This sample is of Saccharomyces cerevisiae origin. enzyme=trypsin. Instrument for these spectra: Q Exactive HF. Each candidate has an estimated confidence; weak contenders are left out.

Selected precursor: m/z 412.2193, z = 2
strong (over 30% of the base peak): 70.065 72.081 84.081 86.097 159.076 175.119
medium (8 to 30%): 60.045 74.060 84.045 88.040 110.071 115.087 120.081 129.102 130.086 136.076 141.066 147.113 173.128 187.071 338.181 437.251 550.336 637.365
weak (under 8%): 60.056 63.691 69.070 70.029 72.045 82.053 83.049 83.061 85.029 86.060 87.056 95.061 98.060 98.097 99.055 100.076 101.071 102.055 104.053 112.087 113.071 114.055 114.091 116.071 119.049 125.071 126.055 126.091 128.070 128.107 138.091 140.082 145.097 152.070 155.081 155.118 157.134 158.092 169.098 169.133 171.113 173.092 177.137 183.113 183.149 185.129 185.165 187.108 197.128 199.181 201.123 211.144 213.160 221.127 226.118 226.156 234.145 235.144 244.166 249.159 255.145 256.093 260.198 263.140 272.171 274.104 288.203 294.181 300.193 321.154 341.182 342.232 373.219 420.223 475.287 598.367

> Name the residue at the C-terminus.
R (arginine).

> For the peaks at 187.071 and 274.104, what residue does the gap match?
Spacing 87.033 -> serine (S), residue mass 87.032.

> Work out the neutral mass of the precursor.
Subtract 1.00728 from the m/z and multiply the result by 2: 822.424 Da.

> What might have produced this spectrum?
DASIVYR (confidence 95%)

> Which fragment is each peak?
175.12 y1; 338.18 y2; 437.25 y3; 550.34 y4; 637.37 y5; 187.07 b2; 274.10 b3; 158.09 y1-NH3; 321.15 y2-NH3; 420.22 y3-NH3; 256.09 b3-H2O; 88.04 a1; 159.08 a2; 173.13 internal SI-CO; 183.11 internal SI-H2O; 185.17 internal IV-CO; 201.12 internal SI; 213.16 internal IV; 235.14 internal VY-CO; 263.14 internal VY; 300.19 internal SIV; 60.05 immonium S; 72.08 immonium V; 86.10 immonium L/I; 112.09 immonium R-NH3; 136.08 immonium Y

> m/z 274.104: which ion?
You are looking at b3 at m/z 274.104, which corresponds to the first 3 residues (DAS), charge 1+.

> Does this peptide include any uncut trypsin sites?
Zero missed sites.

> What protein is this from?
N-terminal acetyltransferase A complex subunit NAT1 (NAT1, P12945), residues 259 to 265.

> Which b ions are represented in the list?
b2 and b3.